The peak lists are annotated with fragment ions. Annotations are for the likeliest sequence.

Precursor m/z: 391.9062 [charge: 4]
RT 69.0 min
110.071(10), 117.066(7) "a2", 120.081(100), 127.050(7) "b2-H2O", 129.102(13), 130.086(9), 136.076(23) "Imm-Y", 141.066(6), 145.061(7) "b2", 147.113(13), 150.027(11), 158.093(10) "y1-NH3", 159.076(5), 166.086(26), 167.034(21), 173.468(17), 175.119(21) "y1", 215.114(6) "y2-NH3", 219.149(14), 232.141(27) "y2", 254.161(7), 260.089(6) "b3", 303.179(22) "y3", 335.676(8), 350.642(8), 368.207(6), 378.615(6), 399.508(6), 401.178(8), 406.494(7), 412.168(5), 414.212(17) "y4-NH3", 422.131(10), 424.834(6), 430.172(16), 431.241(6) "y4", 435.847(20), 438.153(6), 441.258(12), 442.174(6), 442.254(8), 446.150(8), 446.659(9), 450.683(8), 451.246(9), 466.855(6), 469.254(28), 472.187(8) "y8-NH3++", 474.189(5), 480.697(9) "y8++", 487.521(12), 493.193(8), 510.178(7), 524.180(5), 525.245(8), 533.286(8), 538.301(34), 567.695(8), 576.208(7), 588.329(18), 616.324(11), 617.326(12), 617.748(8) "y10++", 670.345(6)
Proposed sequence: SGDAC(cm)IAEYQQAGR, carrying a calcium ion in place of two protons (+37.947 Da) at an undetermined site [probable]
From protein: Bifunctional ligase/repressor BirA (birA, P06709)
Neutral mass: 1563.596 Da

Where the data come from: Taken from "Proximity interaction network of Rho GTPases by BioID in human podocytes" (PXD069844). Organism(s): Homo sapiens. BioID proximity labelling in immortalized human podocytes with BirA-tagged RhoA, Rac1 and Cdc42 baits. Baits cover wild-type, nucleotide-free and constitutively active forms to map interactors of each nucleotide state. Experimental condition: material: immortalized podocytes, streptavidin pulldown; treatment: BioID bait Rac1; genotype: nucleotide-free mutant. Cleaved with trypsin. The instrument used was Orbitrap Fusion.